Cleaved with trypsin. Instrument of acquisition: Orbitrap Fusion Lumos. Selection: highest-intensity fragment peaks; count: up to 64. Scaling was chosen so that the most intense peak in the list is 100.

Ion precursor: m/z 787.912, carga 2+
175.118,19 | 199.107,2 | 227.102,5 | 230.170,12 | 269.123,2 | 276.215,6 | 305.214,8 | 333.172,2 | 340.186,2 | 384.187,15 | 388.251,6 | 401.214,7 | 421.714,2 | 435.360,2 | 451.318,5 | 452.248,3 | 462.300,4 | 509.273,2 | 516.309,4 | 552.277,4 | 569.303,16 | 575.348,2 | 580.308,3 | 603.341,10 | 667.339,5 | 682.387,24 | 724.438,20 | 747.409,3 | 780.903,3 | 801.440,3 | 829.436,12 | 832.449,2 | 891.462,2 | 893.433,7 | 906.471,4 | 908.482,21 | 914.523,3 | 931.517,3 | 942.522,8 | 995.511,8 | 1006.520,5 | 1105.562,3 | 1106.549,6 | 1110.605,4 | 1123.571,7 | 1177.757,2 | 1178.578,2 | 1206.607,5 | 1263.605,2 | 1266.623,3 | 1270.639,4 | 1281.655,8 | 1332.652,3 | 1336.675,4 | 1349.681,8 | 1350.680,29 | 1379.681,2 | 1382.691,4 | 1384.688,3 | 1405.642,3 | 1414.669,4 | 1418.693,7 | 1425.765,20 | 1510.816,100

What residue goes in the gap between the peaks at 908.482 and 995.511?
Difference 87.029, in line with serine (S) (residue mass 87.032).

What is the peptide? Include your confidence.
{"(tmtpro)-M(ox)QSPELPAPER": "very strong"}

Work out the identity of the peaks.
175.118 is y(1) +R, 401.214 is y(3) +PE, 569.303 is y(5) +PA, 682.387 is y(6) +L, 908.482 is y(8) +PE, 995.511 is y(9) +S, 1123.571 is y(10) +Q, 452.248 is b(1) +(tmtpro)-M(ox), 580.308 is b(2) +Q, 667.339 is b(3) +S, 893.433 is b(5) +PE, 1006.520 is b(6) +L, 384.187 is y(3)-17, 552.277 is y(5)-17, 891.462 is y(8)-17, 1105.562 is y(10)-18, 1106.549 is y(10)-17, 516.309 is b(2)-64, 603.341 is b(3)-64, 829.436 is b(5)-64, 942.522 is b(6)-64, 1110.605 is b(8)-64, 1382.691 is b(10)-18, 340.186 is PEL internal, 305.214 is cleaved tag

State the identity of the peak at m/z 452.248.
The m/z 452.248 peak is b(1), meaning the first residue (M), charge 1+.

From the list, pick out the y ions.
y1, y3, y5, y6, y8, y9 and y10.

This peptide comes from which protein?
Protein scribble homolog (Scrib, Q80U72), residues 1483 to 1493.